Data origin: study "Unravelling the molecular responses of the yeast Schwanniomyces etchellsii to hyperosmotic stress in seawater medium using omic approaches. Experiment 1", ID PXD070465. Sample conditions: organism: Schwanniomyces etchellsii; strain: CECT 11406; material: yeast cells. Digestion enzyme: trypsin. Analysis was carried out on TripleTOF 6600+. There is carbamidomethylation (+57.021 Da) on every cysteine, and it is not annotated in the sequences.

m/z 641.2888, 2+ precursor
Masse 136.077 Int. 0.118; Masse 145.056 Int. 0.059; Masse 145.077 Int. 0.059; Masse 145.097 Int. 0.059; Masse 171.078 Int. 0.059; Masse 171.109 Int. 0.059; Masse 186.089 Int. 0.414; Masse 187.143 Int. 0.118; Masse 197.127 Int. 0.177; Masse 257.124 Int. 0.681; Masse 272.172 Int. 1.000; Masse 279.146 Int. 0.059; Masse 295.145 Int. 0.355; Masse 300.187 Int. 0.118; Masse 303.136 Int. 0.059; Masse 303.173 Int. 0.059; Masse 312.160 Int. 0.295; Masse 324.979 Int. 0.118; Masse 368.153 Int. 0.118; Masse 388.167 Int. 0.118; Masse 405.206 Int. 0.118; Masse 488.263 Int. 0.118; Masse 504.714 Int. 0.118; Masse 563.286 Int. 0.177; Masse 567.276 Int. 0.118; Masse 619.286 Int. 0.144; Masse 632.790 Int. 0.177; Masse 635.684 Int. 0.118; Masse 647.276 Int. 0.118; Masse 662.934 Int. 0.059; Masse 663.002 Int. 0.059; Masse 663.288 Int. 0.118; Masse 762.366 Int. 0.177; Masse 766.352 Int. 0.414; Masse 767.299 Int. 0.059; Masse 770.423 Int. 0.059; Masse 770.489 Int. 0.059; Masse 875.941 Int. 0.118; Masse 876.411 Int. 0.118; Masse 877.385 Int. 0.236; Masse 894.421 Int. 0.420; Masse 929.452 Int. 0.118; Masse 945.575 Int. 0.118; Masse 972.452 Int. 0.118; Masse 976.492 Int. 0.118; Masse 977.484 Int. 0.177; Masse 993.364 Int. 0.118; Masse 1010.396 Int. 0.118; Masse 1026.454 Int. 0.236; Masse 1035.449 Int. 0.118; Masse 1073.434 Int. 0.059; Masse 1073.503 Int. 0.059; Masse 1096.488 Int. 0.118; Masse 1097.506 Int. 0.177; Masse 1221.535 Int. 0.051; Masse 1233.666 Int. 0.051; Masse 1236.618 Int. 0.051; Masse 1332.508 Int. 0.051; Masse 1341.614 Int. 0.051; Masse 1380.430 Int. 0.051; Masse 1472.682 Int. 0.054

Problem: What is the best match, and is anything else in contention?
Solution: ANAMQFMTDPR
ID confidence: 99%
Runners-up: none

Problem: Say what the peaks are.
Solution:
- y2, 272.172
- b3, 257.124
- y7, 894.421
- b2, 186.089
- y6, 766.352
- b8-H2O, 877.385
- y5, 619.286
- b4, 388.167
- y8-NH3^2+, 504.714
- b6, 663.288
- y7-H2O, 876.411
- b9-NH3, 993.364
- b9, 1010.396
- y9, 1096.488

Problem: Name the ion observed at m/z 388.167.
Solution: Peak m/z 388.167 -> b4: the first 4 residues (ANAM), charge 1+.